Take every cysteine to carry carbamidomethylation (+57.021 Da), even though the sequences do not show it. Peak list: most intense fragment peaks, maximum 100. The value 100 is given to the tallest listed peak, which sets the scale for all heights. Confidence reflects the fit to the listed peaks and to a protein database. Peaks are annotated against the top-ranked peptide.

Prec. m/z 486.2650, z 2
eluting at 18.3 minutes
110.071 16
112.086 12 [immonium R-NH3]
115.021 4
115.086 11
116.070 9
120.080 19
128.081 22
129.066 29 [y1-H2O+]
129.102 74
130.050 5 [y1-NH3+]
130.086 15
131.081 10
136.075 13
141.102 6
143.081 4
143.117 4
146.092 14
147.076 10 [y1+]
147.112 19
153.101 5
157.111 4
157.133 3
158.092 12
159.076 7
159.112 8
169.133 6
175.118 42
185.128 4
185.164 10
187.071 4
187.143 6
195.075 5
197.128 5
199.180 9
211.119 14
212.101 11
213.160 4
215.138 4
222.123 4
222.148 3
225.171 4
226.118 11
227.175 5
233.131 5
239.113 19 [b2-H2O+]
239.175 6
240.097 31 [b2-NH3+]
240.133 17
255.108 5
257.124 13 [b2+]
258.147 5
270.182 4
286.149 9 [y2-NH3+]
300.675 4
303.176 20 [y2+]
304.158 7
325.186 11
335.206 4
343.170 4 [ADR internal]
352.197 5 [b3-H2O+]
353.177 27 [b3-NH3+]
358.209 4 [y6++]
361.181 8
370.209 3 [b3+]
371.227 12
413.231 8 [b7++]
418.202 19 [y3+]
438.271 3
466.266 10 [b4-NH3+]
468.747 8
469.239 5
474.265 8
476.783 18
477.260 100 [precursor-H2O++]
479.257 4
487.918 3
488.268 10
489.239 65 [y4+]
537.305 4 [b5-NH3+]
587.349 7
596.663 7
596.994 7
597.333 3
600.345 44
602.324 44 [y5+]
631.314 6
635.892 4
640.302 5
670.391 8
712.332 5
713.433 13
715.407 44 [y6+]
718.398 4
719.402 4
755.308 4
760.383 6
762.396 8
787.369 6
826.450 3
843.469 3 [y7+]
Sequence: QQLLADRQ (confidence 99%)
Modified residues: none
Error: -4.3 ppm
Bond coverage: 7 of 7
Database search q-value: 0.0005
Protein match: SWI/SNF complex subunit SMARCC2 (SMARCC2, Q8TAQ2)
Organism: Homo sapiens
Measured neutral mass: 970.515 Da
Residues whose order the peaks leave open: none

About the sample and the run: Material from Homo sapiens was analysed. Sample conditions: strain: Expi293F; material: purified recombinant PBAF complex bound to acetylated nucleosome; treatment: DSS cross-linking with ADP-BeF3. The protease here was trypsin. Mass spectrometer Q Exactive, fragmentation HCD.